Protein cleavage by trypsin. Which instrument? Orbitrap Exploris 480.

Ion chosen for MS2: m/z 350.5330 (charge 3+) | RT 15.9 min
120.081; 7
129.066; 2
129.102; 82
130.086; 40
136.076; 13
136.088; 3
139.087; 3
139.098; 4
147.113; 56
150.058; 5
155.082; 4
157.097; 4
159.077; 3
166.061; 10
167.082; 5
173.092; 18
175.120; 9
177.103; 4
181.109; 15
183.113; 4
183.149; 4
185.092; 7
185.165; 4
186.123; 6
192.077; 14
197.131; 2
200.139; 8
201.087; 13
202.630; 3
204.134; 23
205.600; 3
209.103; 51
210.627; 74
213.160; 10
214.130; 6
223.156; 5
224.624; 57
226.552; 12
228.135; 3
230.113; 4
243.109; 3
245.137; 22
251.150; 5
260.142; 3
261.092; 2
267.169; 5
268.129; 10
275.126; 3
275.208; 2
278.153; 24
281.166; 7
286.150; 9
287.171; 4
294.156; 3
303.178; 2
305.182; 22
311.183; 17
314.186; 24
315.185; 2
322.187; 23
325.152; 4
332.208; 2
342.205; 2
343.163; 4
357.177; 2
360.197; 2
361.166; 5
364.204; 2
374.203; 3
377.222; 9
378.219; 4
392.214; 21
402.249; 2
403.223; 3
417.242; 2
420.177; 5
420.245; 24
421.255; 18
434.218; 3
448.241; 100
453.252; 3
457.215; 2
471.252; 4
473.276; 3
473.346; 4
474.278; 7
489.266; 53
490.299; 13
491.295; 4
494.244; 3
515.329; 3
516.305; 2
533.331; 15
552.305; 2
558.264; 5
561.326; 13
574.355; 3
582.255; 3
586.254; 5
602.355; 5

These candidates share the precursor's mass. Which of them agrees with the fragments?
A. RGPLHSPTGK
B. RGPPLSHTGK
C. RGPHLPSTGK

Answer: C

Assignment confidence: 0.99
Ions assigned:
- y(1)-18, 129.102
- y(1)-17, 130.086
- y(1), 147.113
- y(2)-18, 186.123
- y(2), 204.134
- b(2), 214.130
- b(4)^2, 224.624
- y(5)^2, 245.137
- b(5)^2, 281.166
- y(3)-18, 287.171
- b(3)-17, 294.156
- y(3), 305.182
- b(3), 311.183
- int. PSTG, 343.163
- b(7)-18^2, 364.204
- y(4)-18, 374.203
- y(4), 392.214
- a(4), 420.245
- b(4), 448.241
- y(5)-18, 471.252
- y(5), 489.266
- a(5), 533.331
- b(5), 561.326
- y(6), 602.355